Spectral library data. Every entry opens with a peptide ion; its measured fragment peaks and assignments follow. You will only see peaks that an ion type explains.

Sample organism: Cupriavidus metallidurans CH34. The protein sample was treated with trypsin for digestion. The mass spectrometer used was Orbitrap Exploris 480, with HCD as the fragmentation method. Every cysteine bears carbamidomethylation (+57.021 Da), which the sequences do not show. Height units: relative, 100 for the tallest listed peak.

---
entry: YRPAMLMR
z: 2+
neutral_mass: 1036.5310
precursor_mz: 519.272
mz_array: [863.428, 835.429, 732.389, 718.374, 704.388, 701.348, 621.332, 619.300, 550.281, 510.275, 437.737, 429.224, 359.690, 320.171, 303.145, 300.137, 289.131, 175.119, 169.097, 158.092, 141.102, 136.076, 112.087]
intensity_array: [8, 12, 15, 100, 13, 7, 33, 12, 8, 4, 5, 5, 12, 18, 58, 27, 10, 62, 20, 13, 21, 34, 8]
ion: ["b7", "a7", "b6", "y6", "a6", "y6-NH3", "y5", "b5", "y4", "p-H2O++", "y7++", "y7-NH3++", "y6++", "b2", "b2-NH3", "internal PAM", "y2-NH3", "y1", "internal PA", "y1-NH3", "internal PA-CO", "immonium Y", "immonium R-NH3"]
Assignment confidence: 0.99

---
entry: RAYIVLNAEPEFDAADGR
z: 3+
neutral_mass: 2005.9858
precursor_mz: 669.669
mz_array: [1106.470, 1030.568, 1013.543, 1002.571, 977.429, 901.523, 880.370, 873.534, 862.367, 830.489, 751.338, 716.446, 688.450, 604.265, 603.362, 575.368, 504.294, 489.241, 451.267, 418.203, 358.729, 315.129, 232.140, 228.135, 227.102, 201.087, 199.108, 186.088, 175.119, 158.093]
intensity_array: [5, 35, 5, 32, 100, 13, 18, 16, 5, 36, 37, 33, 8, 13, 57, 11, 17, 43, 11, 7, 8, 5, 46, 15, 30, 7, 23, 8, 9, 10]
ion: ["y10", "b9", "b9-NH3", "a9", "y9", "b8", "y8", "a8", "y8-H2O", "b7", "y7", "b6", "a6", "y6", "b5", "a5", "b4", "y5", "b8++", "y4", "b6++", "internal NAE", "y2", "internal LN", "internal EP", "internal AE", "internal EP-CO", "internal NA", "y1", "y1-NH3"]
Assignment confidence: 0.99

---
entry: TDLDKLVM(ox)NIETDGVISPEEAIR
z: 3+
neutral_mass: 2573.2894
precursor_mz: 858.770
mz_array: [1415.704, 1286.661, 1185.619, 1159.610, 1070.583, 1046.517, 1013.564, 932.472, 914.493, 868.481, 801.409, 785.438, 781.376, 714.379, 697.356, 686.372, 617.325, 573.286, 523.760, 515.252, 488.281, 445.192, 427.185, 359.240, 357.693, 356.144, 274.102, 262.086, 244.129, 243.134, 228.134, 217.082, 201.123, 200.139, 189.087, 185.092, 183.113]
intensity_array: [12, 18, 15, 10, 24, 18, 8, 13, 100, 5, 87, 17, 6, 53, 5, 12, 7, 6, 10, 6, 12, 7, 5, 9, 15, 8, 11, 7, 7, 5, 5, 20, 14, 9, 9, 5, 6]
ion: ["y13", "y12", "y11", "b10", "y10", "b9", "y9", "b8", "y8", "b8-CH4SO", "y7", "b7", "b14++", "y6", "y6-NH3", "b6", "y5", "b5", "b9++", "b9-NH3++", "y4", "b4", "b4-H2O", "y3", "y6++", "internal PEE", "internal TDG", "internal M(ox)N", "internal DK", "internal IE", "internal NI", "b2", "internal IS", "internal NI-CO", "a2", "internal SP", "internal IS-H2O"]
Assignment confidence: 0.99